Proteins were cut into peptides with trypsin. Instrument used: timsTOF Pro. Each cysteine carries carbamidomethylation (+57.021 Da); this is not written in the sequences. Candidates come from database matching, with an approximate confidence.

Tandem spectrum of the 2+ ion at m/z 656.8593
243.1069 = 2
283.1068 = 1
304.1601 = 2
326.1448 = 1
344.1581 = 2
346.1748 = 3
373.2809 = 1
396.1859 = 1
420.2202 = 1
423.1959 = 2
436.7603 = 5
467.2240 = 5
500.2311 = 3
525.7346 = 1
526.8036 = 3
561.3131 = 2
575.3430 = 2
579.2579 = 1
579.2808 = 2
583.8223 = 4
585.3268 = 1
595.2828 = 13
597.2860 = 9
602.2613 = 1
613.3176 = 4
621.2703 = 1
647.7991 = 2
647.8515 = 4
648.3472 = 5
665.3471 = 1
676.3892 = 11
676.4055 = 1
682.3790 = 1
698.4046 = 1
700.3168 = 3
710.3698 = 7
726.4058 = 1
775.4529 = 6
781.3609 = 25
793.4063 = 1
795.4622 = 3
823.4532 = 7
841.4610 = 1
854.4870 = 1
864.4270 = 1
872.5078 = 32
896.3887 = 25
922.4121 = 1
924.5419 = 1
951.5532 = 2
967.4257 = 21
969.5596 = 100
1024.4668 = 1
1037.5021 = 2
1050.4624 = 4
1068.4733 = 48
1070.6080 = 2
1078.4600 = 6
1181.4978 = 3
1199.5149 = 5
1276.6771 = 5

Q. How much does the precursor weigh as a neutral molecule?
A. First m/z − 1.00728, then × 2: 1311.704 Da.

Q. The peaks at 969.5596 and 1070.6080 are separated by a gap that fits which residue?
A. They sit 101.0484 apart, and that matches threonine (T) (residue mass 101.0477).

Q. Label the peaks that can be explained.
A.
ion	m/z
y3 +LLK	373.2809
y5 +SD	575.3430
y6 +T	676.3892
y7 +V	775.4529
y8 +P	872.5078
y8 2+	436.7603
y9 +P	969.5596
y10 +T	1070.6080
b3 +AGN	243.1069
b4 +T	344.1581
y8-H2O	854.4870
y9-H2O	951.5532
y10-H2O 2+	526.8036
y11-H2O 2+	583.8223
b4-H2O	326.1448
b5-H2O	423.1959
b10-H2O	922.4121
precursor-H2O 2+	647.8515
precursor-NH3 2+	648.3472
PVTSD internal	500.2311
PPVTSD internal	597.2860
PVTSDL internal	613.3176

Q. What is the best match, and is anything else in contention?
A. AGNTPPVTSDLLK
How sure: 0.99
Another precursor seems to contribute: LMTADWQYER (2+, m/z 656.80): y2 304.1601, y3 467.2240, y4 595.2828, y5 781.3609, y6 896.3887, y7 967.4257, y8 1068.4733, y9 1199.5149